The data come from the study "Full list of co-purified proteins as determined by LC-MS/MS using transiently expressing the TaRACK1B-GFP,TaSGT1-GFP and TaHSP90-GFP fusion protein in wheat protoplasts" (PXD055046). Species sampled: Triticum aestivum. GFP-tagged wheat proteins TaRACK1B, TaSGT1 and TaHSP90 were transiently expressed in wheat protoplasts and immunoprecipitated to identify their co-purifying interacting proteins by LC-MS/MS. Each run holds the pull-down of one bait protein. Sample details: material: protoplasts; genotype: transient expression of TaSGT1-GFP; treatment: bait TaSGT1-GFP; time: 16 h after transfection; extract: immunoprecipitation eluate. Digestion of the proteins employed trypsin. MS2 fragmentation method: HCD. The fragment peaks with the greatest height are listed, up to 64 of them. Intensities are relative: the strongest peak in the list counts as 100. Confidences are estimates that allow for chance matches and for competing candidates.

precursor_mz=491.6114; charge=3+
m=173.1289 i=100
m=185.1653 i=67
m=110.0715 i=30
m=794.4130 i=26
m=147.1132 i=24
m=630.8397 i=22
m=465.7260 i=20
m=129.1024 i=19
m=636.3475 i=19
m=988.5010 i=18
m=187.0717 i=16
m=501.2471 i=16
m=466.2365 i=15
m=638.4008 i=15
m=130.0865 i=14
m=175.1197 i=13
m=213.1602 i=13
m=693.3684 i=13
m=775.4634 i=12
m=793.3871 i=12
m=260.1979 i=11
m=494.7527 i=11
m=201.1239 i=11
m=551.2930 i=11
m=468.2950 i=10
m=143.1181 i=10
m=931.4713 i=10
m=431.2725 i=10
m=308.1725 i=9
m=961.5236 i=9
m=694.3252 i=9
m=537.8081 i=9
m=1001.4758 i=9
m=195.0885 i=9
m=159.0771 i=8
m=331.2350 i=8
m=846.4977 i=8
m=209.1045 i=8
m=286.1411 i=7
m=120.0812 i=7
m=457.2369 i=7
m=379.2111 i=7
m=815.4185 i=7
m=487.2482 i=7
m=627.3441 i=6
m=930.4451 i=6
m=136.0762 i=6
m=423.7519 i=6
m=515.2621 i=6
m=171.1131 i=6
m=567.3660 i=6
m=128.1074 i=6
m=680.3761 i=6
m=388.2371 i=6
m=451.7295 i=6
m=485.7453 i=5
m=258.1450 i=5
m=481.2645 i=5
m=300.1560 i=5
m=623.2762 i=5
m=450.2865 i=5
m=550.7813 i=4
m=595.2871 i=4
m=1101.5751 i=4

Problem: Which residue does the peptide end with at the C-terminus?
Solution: K, that is, lysine.

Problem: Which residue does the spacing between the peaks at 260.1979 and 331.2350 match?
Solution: The gap amounts to 71.0371; the matching residue is alanine (A) at residue mass 71.0371.

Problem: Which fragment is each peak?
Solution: 185.1653 -> a2 | 110.0715 -> Imm-H | 147.1132 -> y1 | 630.8397 -> y12²⁺ | 129.1024 -> y1-H2O | 638.4008 -> y6 | 130.0865 -> y1-NH3 | 213.1602 -> b2 | 775.4634 -> y7 | 260.1979 -> y2 | 468.2950 -> y4 | 308.1725 -> internal-HAV | 961.5236 -> y9 | 537.8081 -> y10²⁺ | 331.2350 -> y3 | 846.4977 -> y8 | 286.1411 -> internal-VGE | 379.2111 -> internal-AHAV | 423.7519 -> y8²⁺ | 567.3660 -> y5 | 680.3761 -> y13²⁺ | 388.2371 -> y7²⁺ | 481.2645 -> y9²⁺ | 300.1560 -> internal-GEL | 450.2865 -> y4-H2O

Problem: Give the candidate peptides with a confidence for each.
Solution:
* IVGELDAHAVHAIK (confidence 99%)
Apparently also in the isolation window: SIGLIGHTFDQKR [z=3] - 175.1197 -> y1 | 201.1239 -> b2 | 258.1450 -> b3 | 431.2725 -> y3 | 693.3684 -> y5 | 794.4130 -> y6 | 988.5010 -> y8